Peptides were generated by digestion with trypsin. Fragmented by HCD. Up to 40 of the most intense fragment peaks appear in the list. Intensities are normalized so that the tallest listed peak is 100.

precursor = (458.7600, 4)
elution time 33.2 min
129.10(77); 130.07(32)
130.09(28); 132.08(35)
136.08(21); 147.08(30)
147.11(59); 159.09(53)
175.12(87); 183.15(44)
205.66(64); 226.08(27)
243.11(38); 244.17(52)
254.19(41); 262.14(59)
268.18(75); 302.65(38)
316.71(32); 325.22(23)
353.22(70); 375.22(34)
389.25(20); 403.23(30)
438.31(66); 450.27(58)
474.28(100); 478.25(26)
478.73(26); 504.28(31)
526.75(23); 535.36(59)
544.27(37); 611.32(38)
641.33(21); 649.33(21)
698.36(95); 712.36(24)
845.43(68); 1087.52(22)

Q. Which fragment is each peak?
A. 175.12 (y1 +R); 403.23 (y3 +LD); 611.32 (y5 +HA); 698.36 (y6 +S); 845.43 (y7 +F); 1087.52 (y9 +NQ); 544.27 (y9 2+); 649.33 (y11 2+ +PI); 438.31 (b4); 535.36 (b5 +P); 268.18 (b5 2+); 316.71 (b6 2+ +P); 478.73 (y8-NH3 2+); 325.22 (int. KVP)

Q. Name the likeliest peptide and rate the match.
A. LKVPPPINQFSHALDR - 0.98